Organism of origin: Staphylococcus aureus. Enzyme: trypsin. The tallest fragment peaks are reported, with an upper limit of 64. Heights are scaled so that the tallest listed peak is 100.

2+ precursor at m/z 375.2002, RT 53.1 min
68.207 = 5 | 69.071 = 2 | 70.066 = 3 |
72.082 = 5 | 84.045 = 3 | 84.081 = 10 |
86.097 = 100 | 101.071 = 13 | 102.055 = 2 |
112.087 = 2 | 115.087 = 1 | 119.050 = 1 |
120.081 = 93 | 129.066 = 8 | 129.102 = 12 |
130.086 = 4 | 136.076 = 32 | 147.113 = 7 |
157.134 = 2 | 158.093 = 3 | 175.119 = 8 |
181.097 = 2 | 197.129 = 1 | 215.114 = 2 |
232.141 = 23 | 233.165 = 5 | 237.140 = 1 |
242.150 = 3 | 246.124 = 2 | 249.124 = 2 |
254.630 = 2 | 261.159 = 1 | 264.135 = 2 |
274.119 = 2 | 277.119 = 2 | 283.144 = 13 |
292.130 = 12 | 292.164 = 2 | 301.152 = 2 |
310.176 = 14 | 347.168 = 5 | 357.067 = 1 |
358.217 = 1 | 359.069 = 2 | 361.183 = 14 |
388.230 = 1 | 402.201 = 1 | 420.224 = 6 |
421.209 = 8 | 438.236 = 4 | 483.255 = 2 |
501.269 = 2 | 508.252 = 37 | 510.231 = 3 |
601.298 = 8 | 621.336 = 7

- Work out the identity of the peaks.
  175.119  y1
232.141  y2
361.183  y3
508.252  y4
254.630  y4++
621.336  y5
129.066  b2
242.150  b3
158.093  y1-NH3
215.114  y2-NH3
101.071  a2
233.165  int(IF-CO)
249.124  int(FE-CO)
261.159  int(IF)
277.119  int(FE)
84.045  imm E-H2O
86.097  imm L/I
102.055  imm E
112.087  imm R-NH3
120.081  imm F

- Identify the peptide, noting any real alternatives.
  GAIFEGR (99%)

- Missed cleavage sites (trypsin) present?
  No site was missed.